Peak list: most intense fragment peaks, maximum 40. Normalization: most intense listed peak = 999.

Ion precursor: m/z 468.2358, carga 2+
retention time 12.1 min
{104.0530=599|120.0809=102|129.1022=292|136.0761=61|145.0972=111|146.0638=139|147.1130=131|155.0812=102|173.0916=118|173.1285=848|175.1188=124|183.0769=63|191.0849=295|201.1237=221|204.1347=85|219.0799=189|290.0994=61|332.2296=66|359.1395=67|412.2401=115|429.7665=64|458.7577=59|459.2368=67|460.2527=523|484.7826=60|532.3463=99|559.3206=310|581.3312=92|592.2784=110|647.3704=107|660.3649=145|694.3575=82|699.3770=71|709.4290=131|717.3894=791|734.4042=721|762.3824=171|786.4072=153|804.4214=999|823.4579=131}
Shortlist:
1) MSGTVGVER (0.99)
Precursor mass error: +3.0 ppm; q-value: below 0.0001; Protein: Large ribosomal subunit protein bL19 (rplS, F0RFA7); Measured neutral mass: 934.457 Da; Residues whose order the peaks leave open: G6-E8
Ions assigned: y1 (175.1188), y4 (460.2527), y5 (559.3206), y6 (660.3649), y7 (717.3894), y8 (804.4214), b2 (219.0799), y7-18 (699.3770), y8-18 (786.4072), b4-18 (359.1395), a2 (191.0849), imm(M) (104.0530)
Probably mixed in: SLSDSLKGK, 2+, precursor 467.76. Ions: y1 (147.1130), b2 (201.1237), y2 (204.1347), y3 (332.2296), y5 (532.3463), y6 (647.3704), y7 (734.4042)

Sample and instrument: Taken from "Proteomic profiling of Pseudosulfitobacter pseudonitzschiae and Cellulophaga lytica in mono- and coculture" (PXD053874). Species in the dataset: Cellulophaga lytica and Pseudosulfitobacter pseudonitzschiae. The proteins had been digested by trypsin. MS/MS on Orbitrap Exploris 480, fragmentation by HCD.